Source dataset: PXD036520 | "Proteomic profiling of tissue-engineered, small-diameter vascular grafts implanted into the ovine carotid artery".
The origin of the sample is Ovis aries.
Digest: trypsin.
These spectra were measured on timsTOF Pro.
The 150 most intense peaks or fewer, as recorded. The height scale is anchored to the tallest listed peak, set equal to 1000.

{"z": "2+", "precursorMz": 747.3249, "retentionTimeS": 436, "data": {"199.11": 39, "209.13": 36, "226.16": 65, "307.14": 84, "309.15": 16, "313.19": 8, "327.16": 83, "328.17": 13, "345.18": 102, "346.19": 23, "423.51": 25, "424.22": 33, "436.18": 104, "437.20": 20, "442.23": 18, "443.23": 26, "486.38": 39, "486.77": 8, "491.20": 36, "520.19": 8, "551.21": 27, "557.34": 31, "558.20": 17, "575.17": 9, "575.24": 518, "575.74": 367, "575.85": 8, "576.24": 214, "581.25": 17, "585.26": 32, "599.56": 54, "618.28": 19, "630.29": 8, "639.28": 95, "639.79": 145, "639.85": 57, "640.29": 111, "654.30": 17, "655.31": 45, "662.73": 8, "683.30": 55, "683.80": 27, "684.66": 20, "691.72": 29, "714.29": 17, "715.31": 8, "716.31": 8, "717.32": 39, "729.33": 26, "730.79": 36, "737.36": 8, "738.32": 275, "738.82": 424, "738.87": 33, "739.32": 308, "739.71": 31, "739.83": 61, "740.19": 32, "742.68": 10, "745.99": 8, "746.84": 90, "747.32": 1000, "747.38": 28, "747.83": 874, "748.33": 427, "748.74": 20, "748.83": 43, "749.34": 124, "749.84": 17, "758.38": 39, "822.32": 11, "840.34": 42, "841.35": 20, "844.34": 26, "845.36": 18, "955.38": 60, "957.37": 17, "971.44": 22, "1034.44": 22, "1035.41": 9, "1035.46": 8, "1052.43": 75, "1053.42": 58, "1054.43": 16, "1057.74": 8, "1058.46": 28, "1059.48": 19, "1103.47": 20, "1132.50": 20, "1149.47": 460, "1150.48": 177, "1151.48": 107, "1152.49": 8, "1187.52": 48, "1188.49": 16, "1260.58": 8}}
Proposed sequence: ESKPPDTSTDEC[Carbamidomethyl]K (0.99)
Elemental formula: C59H96N16O27S; Precursor mass error: +0.1 ppm; Matched intensity: 75%; Cleavages seen: 8 of 12; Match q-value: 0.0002
Marked peaks:
307.14 → y2
327.16 → b3-18
345.18 → b3
424.22 → b4-18
436.18 → y3
442.23 → b4
551.21 → y4
575.24 → y10^2+
575.74 → y10^2+ isotope
576.24 → y10^2+ 2nd isotope
585.26 → b11-18^2+
630.29 → y11-18^2+
639.28 → y11^2+
639.79 → y11^2+ isotope
640.29 → y11^2+ 2nd isotope
654.30 → b6
737.36 → b7-18
738.32 → prec-18^2+
738.82 → prec-17^2+
747.32 → prec^2+
747.83 → prec^2+ isotope
748.33 → prec^2+ 2nd isotope
748.83 → prec^2+ 3rd isotope
822.32 → y7-18
840.34 → y7
955.38 → y8
1052.43 → y9
1058.46 → b10
1149.47 → y10
1150.48 → y10 isotope
1151.48 → y10 2nd isotope
1152.49 → y10 3rd isotope
1187.52 → b11